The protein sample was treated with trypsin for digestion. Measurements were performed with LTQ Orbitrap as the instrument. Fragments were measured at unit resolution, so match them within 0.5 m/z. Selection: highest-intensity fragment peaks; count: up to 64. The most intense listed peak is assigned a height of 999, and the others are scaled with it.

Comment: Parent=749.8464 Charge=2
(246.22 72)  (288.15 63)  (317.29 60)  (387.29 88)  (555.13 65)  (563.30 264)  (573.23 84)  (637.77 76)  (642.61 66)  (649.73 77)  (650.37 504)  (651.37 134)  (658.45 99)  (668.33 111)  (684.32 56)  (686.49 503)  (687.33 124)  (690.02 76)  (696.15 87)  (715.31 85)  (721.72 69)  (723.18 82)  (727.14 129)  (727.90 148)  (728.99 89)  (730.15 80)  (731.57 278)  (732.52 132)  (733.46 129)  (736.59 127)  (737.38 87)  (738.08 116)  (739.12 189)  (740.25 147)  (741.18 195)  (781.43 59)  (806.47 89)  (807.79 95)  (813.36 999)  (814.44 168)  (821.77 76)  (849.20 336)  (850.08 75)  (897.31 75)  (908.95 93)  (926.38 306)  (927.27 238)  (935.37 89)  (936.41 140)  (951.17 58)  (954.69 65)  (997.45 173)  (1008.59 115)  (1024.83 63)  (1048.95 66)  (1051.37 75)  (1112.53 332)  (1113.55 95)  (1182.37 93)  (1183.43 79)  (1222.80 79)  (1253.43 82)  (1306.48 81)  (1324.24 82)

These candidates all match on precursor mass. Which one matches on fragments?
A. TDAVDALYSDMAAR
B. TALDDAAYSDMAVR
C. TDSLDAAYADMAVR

A

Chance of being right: 99%
Fragment matches: 246.22 -> y_2 | 288.15 -> b_3 | 317.29 -> y_3 | 387.29 -> b_4 | 555.13 -> b_6-H2O | 563.30 -> y_5 | 573.23 -> b_6 | 650.37 -> y_6 | 651.37 -> y_6 M+1 | 668.33 -> b_7-H2O | 686.49 -> b_7 | 687.33 -> b_7 M+1 | 741.18 -> precursor-H2O++ | 813.36 -> y_7 | 814.44 -> y_7 M+1 | 926.38 -> y_8 | 936.41 -> b_9 | 997.45 -> y_9 | 1051.37 -> b_10 | 1112.53 -> y_10 | 1113.55 -> y_10 M+1 | 1182.37 -> b_11 | 1183.43 -> b_11 M+1 | 1253.43 -> b_12 | 1306.48 -> b_13-H2O